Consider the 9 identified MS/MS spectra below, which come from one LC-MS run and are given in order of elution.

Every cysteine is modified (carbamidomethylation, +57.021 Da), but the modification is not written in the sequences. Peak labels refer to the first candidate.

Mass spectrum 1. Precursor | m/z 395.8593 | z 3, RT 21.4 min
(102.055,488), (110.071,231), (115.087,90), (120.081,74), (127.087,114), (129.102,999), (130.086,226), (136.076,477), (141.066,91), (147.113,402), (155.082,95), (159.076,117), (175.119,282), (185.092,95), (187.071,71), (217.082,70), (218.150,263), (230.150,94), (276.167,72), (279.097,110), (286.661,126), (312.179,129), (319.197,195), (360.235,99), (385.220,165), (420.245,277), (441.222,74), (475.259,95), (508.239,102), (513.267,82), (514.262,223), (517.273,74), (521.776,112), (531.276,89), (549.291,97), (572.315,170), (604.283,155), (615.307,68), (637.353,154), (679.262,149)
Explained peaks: y1+ +K at 147.113 | y2+ +A at 218.150 | y3+ +T at 319.197 | y4+ +T at 420.245 | y5+ +E at 549.291 | b2+ +TK at 230.150 | b4+ +YD at 508.239 | y1-H2O+ at 129.102 | y1-NH3+ at 130.086 | y5-H2O+ at 531.276 | imm E at 102.055 | imm Y at 136.076
Candidates, best first:
1. TKYDEETTAK, 99%
Formula: C50H80N12O21
Intensity explained: 52%
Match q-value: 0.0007
Protein match: Homeobox protein cut-like 1 (Cux1, P53564)

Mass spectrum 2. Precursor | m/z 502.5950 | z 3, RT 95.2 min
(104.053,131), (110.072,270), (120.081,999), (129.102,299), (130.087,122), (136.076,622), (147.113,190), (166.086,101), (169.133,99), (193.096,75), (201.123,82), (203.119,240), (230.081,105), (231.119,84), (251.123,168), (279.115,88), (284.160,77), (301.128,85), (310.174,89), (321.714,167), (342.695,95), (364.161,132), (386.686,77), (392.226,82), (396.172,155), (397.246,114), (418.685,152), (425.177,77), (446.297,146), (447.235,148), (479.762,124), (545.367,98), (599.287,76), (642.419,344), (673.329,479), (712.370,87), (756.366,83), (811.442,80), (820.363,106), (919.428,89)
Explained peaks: y1+ +K at 147.113 | y4+ +SLV at 446.297 | y5+ +V at 545.367 | y6+ +P at 642.419 | y6++ at 321.714 | y1-H2O+ at 129.102 | y1-NH3+ at 130.087 | internal SL at 201.123 | internal PVS at 284.160 | internal PVSL at 397.246 | imm M at 104.053 | imm F at 120.081 | imm Y at 136.076
Candidates, best first:
1. YM(ox)KDYFPVSLVK, 90%
Formula: C72H108N14O19S
Intensity explained: 50%
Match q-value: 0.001
Protein match: 2-acylglycerol O-acyltransferase 2 (Mogat2, Q80W94)
Another precursor seems to contribute: GKHFELVFMVM(ox)PEHYK/4 at m/z 502.75, with y2+ at 310.174 | y3+ at 447.235 | y5+ at 673.329 | b7+ at 811.442 | y6+ at 820.363

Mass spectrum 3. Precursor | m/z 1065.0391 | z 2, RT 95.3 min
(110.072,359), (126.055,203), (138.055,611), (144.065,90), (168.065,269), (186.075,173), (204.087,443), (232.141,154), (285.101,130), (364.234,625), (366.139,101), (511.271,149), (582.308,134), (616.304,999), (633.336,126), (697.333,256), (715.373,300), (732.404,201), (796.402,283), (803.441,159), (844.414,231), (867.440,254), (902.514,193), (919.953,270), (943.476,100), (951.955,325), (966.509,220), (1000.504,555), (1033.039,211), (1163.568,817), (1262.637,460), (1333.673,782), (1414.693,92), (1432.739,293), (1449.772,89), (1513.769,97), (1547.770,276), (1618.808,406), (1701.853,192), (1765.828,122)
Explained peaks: y2+ +GR at 232.141 | y6+ at 616.304 | y7+ +V at 715.373 | y8+ +E at 844.414 | y9+ +V at 943.476 | y10+ +G at 1000.504 | y11+ +Y at 1163.568 | y12+ +V at 1262.637 | y13+ +A at 1333.673 | y14+ +V at 1432.739 | y15+ +D at 1547.770 | y16+ +A at 1618.808 | y17+ +M(ox) at 1765.828 | y18++ +H at 951.955 | b3+ +LLH at 364.234 | b4+ +M(ox) at 511.271 | b5+ +A at 582.308 | b6+ +D at 697.333 | b7+ +V at 796.402 | b8+ +A at 867.440 | b9+ +V at 966.509 | b13+ at 1414.693 | b14+ +V at 1513.769 | y17-CH4SO+ at 1701.853 | y18-CH4SO++ at 919.953 | b6-CH4SO+ at 633.336 | b7-CH4SO+ at 732.404 | b8-CH4SO+ at 803.441 | b9-CH4SO+ at 902.514 | b14-CH4SO+ at 1449.772 | precursor-CH4SO++ at 1033.039 | internal HM(ox) at 285.101 | imm H at 110.072
Candidates, best first:
1. LLHM(ox)ADVAVYGVEVPGTEGR, 99%
Formula: C93H149N25O30S
Intensity explained: 84%
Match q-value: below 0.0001
Protein match: Long-chain fatty acid transport protein 4 (Slc27a4, Q91VE0)

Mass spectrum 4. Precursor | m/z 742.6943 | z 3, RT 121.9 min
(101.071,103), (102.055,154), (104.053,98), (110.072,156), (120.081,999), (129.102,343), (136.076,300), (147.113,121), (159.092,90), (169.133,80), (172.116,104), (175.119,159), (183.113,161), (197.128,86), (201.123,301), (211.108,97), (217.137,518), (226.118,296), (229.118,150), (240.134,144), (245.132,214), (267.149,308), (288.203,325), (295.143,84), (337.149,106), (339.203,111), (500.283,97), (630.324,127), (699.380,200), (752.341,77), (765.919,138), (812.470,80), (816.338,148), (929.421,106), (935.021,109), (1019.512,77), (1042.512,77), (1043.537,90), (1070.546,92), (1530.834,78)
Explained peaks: y1+ +R at 175.119 | y7+ at 816.338 | y8+ +L at 929.421 | y9+ +L at 1042.512 | b2+ +ML at 245.132 | y7-CH4SO+ at 752.341 | a2+ at 217.137 | imm Q at 101.071 | imm E at 102.055 | imm M at 104.053 | imm H at 110.072 | imm Y at 136.076
Candidates, best first:
1. MLLGYSVEYQLLNGGEM(ox)HR, 90%
Formula: C97H152N26O30S2
Intensity explained: 30%
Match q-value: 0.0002
Protein match: Integrin beta-4 (Itgb4, A2A863)

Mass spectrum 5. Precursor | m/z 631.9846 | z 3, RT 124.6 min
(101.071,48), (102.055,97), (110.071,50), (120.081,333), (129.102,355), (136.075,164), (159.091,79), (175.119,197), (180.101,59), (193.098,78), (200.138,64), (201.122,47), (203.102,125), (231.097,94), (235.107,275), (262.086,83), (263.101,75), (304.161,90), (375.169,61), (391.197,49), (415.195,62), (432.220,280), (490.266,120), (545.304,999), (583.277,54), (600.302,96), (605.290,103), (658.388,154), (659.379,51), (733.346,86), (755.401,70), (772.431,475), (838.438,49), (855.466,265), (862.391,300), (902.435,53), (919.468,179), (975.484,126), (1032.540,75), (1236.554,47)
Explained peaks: y1+ +R at 175.119 | y2+ +E at 304.161 | y3+ +Q at 432.220 | y4+ +I at 545.304 | y5+ +I at 658.388 | y6+ +N at 772.431 | y7+ +M(ox) at 919.468 | y8+ +I at 1032.540 | b2+ +DF at 263.101 | b3+ +K at 391.197 | b4+ +V at 490.266 | b5+ +D at 605.290 | b6+ +Q at 733.346 | b7+ +E at 862.391 | b8+ +I at 975.484 | b10+ +M(ox)N at 1236.554 | y3-NH3+ at 415.195 | y6-NH3+ at 755.401 | y7-CH4SO+ at 855.466 | y7-NH3+ at 902.435 | a2+ at 235.107 | internal M(ox)N at 262.086 | internal IM(ox)N at 375.169 | imm Q at 101.071 | imm E at 102.055 | imm F at 120.081
Candidates, best first:
1. DFKVDQEIM(ox)NIIQER, 99%
Formula: C81H132N22O28S
Intensity explained: 77%
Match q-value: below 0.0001
Protein match: NADH dehydrogenase [ubiquinone] 1 beta subcomplex subunit 10 (Ndufb10, Q9DCS9)

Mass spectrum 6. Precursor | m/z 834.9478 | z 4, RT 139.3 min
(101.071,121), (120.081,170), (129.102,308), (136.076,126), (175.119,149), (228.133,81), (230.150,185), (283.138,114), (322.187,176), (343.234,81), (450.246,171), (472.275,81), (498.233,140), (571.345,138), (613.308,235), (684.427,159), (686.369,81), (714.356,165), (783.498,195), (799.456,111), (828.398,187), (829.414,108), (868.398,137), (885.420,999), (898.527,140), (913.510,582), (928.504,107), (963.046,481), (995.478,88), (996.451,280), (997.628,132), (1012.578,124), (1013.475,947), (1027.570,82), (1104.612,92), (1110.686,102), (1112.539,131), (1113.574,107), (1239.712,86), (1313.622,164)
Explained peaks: y1+ +R at 175.119 | y2+ +F at 322.187 | y3+ +Q at 450.246 | y4+ +Y at 613.308 | y5+ +T at 714.356 | y6+ +N at 828.398 | y7+ +G at 885.420 | y8+ +Q at 1013.475 | y9+ +V at 1112.539 | y12+ +GGS at 1313.622 | b2+ +TK at 230.150 | b3+ +I at 343.234 | b4+ +E at 472.275 | b5+ +V at 571.345 | b6+ +L at 684.427 | b7+ +V at 783.498 | b8+ +D at 898.527 | b10+ +VL at 1110.686 | b11+ +E at 1239.712 | b14++ +KTE at 799.456 | b16++ +LD at 913.510 | b17++ +V at 963.046 | b18++ +V at 1012.578 | y7-NH3+ at 868.398 | y8-NH3+ at 996.451 | y8-H2O++ at 498.233 | b21-NH3++ at 1104.612 | internal VQ at 228.133 | imm Q at 101.071 | imm F at 120.081 | imm Y at 136.076
Candidates, best first:
1. TKIEVLVDVLEKTELDVVGGSVQGNTYQFR, 99%
Formula: C148H242N38O49
Intensity explained: 86%
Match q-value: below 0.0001
Protein match: Beta-1,4 N-acetylgalactosaminyltransferase 2 (B4galnt2, Q09199)

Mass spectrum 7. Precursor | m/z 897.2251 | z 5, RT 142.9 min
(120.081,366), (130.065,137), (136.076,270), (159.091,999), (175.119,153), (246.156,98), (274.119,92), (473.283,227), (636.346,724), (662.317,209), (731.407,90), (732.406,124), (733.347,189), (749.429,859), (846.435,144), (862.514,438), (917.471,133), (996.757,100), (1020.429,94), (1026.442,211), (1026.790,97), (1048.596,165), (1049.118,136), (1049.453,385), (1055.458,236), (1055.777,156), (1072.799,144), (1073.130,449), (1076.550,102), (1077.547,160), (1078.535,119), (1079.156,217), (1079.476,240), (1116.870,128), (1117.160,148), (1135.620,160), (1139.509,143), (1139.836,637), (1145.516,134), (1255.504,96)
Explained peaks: y1+ +R at 175.119 | y2+ +A at 246.156 | y4+ +NL at 473.283 | y5+ +Y at 636.346 | y6+ +L at 749.429 | y7+ +I at 862.514 | y8+ +W at 1048.596 | y9+ +S at 1135.620 | b11+ at 1255.504 | y6-NH3+ at 732.406 | internal SW at 274.119 | imm F at 120.081 | imm Y at 136.076 | imm W at 159.091
Candidates, best first:
1. DEHGKELSDEDIRAEADTFMFGGHDTTASALSWILYNLAR, 90%
Formula: C195H293N53O67S
Intensity explained: 49%
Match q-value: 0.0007

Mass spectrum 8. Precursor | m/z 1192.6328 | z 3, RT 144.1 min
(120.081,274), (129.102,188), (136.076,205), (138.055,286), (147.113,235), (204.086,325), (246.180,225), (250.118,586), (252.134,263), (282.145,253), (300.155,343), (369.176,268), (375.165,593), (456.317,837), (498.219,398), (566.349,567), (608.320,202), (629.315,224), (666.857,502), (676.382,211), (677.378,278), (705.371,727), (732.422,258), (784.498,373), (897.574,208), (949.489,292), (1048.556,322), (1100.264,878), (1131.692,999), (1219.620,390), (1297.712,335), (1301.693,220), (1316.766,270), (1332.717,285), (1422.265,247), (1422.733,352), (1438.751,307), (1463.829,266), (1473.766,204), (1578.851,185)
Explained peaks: y1+ +K at 147.113 | y2+ +V at 246.180 | y4+ +PL at 456.317 | y7+ +SIQ at 784.498 | y8+ +L at 897.574 | y10+ +PH at 1131.692 | y10++ at 566.349 | y12+ +GQ at 1316.766 | y13+ +F at 1463.829 | y13++ at 732.422 | y14+ +D at 1578.851 | y23++ at 1297.712 | y30+++ at 1100.264 | b3+ +NYP at 375.165 | y1-H2O+ at 129.102 | a2+ at 250.118 | internal PPG at 252.134 | internal PGPWGL at 608.320 | imm F at 120.081 | imm Y at 136.076
Candidates, best first:
1. NYPPGPWGLPFVGNIFQLDFGQPHLSIQPLVK, 90%
Formula: C173H251N41O42
Intensity explained: 55%
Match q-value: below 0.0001
Protein match: Cytochrome P450 2J6 (Cyp2j6, O54750)

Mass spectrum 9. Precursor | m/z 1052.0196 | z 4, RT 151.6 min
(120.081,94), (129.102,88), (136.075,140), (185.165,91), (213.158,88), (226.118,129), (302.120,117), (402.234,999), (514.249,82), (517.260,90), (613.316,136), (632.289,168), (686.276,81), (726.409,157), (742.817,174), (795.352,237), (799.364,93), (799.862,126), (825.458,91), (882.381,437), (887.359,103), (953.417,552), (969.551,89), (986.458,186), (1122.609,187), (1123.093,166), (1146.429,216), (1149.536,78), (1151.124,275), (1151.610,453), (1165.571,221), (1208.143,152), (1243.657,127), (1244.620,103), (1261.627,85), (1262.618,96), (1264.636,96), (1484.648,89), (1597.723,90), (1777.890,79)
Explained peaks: y4+ at 402.234 | y5+ +D at 517.260 | y6+ +D at 632.289 | y7+ +Y at 795.352 | y8+ +S at 882.381 | y9+ +A at 953.417 | y11+ +LV at 1165.571 | y12+ +V at 1264.636 | y17+ at 1777.890 | b7+ at 887.359 | b10+ +SGD at 1146.429 | b12++ +PQ at 686.276 | b13+ +L at 1484.648 | b13++ at 742.817 | b14+ +L at 1597.723 | b14++ at 799.364 | b17++ +LNF at 986.458 | y1-H2O+ at 129.102 | b2-H2O+ at 226.118 | b20-NH3++ at 1149.536 | internal LV-CO at 185.165 | internal LV at 213.158 | internal PDSTL at 514.249 | internal PDSTLV at 613.316 | imm F at 120.081 | imm Y at 136.075 | b14++ iso1 at 799.862
Candidates, best first:
1. KDSFDMYSGDPQLLLNFLTEIPDSTLVLVASYDDPGTK, 90%
Formula: C189H290N42O64S
Intensity explained: 70%
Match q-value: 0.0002
Protein match: Protein FAM3D (Fam3d, P97805)

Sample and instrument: Derived from Mus musculus. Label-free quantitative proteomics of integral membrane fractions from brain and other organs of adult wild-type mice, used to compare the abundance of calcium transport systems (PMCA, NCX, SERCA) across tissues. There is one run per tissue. Conditions of this sample: genotype: wild type; material: intestine; extract: integral membrane fraction (carbonate-extracted); time: adult. The protease here was trypsin.